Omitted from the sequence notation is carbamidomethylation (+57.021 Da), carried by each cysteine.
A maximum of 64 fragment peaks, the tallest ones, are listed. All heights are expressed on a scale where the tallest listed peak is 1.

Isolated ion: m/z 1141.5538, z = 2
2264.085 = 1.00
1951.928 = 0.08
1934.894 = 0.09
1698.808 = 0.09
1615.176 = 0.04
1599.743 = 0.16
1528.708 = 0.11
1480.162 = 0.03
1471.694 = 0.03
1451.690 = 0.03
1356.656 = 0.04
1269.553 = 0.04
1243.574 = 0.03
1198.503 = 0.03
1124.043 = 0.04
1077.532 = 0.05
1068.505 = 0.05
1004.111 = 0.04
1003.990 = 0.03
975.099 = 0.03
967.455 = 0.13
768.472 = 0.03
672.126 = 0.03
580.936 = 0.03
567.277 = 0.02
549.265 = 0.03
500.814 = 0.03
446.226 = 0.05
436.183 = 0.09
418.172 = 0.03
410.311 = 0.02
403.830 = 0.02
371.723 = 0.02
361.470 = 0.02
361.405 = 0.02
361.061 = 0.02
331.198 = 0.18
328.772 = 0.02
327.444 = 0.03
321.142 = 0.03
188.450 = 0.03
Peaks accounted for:
y3 331.198
y4 446.226
b6-NH3 567.277
y21^2 1077.532
y11 1243.574
y12 1356.656
y13 1471.694
y14 1528.708
y15 1599.743
y16 1698.808
b19-NH3 1934.894
b19 1951.928
Proposed peptide: QPGSTIVAGDIMAIMTLDDPSK with a sodium ion in place of a proton (+21.982 Da) (unlocalised)
Assignment confidence: possible
Neutral mass: 2281.093 Da

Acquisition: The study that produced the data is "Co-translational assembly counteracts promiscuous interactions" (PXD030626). This sample is of Saccharomyces cerevisiae origin. The sample: material: affinity pull-down eluate. The protease used was trypsin. Which instrument? Orbitrap Fusion Lumos. Fragments with a clear isotope pattern were recalculated as singly charged ions.